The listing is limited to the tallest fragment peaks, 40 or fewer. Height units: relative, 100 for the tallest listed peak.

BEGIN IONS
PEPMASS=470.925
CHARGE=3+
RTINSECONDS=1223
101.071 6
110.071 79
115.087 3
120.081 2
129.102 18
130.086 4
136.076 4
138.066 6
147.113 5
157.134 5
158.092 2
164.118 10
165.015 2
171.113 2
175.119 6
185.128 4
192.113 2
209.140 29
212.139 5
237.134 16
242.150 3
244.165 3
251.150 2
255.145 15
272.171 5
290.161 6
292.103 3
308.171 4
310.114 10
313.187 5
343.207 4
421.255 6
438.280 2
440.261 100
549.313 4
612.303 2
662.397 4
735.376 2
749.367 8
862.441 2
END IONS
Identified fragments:
  101.07 Imm-Q
  110.07 Imm-H
  157.13 int AL-CO
  158.09 y1-NH3
  171.11 int VA
  175.12 y1
  185.13 int AL
  209.14 a2
  237.13 b2
  242.15 int LQ
  251.15 int LH
  255.15 y2-NH3
  272.17 y2
  290.16 b3-H2O
  308.17 b3
  310.11 int HGD
  313.19 int ALQ
  343.21 y3
  421.26 b4
  440.26 y4
  549.31 b5
  612.30 y6
  662.40 b6
  749.37 y7
Best match: HVALQLHGDPAPR
Assignment confidence: secure
Chemical formula: C62H99N21O17 | Species: Priestia megaterium | Observed mass: 1409.753 Da

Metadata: Species sampled: Priestia megaterium NBRC 15308 = ATCC 14581. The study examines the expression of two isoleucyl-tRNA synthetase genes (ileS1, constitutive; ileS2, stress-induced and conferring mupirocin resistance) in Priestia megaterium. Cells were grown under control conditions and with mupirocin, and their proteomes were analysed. Proteomic analysis of Priestia megaterium cells on a Q Exactive mass spectrometer. Experimental condition: strain: NBRC 15308 (ATCC 14581). Cleaved with trypsin. Note that the instrument was Q Exactive.